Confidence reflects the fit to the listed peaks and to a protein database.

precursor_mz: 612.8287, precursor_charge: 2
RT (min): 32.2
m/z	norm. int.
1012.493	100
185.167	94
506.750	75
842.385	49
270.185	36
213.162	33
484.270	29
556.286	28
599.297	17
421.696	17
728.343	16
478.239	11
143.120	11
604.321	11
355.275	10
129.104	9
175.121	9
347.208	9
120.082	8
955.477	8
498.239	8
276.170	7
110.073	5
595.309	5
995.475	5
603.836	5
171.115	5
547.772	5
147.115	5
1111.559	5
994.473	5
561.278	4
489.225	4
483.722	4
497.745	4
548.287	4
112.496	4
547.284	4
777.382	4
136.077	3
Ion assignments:
175.121	y1
276.170	y2
347.208	y3
484.270	y4
599.297	y5
728.343	y6
842.385	y7
421.696	y7++
955.477	y8
478.239	y8++
1012.493	y9
506.750	y9++
1111.559	y10
556.286	y10++
213.162	b2
270.185	b3
995.475	y9-NH3
497.745	y9-H2O++
498.239	y9-NH3++
547.284	y10-H2O++
547.772	y10-NH3++
185.167	a2
604.321	p-NH3++
143.120	internal GL-CO
171.115	internal GL
110.073	Imm-H
Peptide: LVGLNEDHATR
How sure: almost certain
Close rivals: none
Elemental formula: C51H85N17O18
Calculated mass: 1223.6258 Da
Precursor error: +13.9 ppm
Stretches of unproven order: none

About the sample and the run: Conditions of this sample: material: bacterial cells; medium: meat simulation medium; time: exponential growth phase. Protein cleavage by trypsin. MS instrument: Q Exactive HF-X | fragmentation: HCD.